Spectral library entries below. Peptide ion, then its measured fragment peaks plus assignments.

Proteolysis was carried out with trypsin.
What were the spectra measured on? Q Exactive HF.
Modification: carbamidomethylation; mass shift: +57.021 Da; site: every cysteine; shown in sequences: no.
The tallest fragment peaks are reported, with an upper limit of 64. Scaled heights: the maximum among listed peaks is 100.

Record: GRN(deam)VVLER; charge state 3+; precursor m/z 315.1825
(417.244,100) [y3]  (329.155,81) [b3]  (428.223,79) [b4]
(175.118,63) [y1]  (304.160,39) [y2]  (400.229,29) [a4]
(200.618,24)  (527.292,14) [b5]  (250.152,11)
(499.296,9) [a5]  (257.170,7)  (222.654,6)
(414.745,5)  (328.694,4)  (158.092,4) [y1-NH3]
(192.104,4)  (286.149,4) [y2-H2O]  (197.103,4) [b2-NH3]
(516.314,4) [y4]  (415.198,4)  (214.129,3) [b2]
(383.201,2)  (215.138,2)  (185.164,2)
(269.123,2)  (382.207,2)
Confidence: 0.99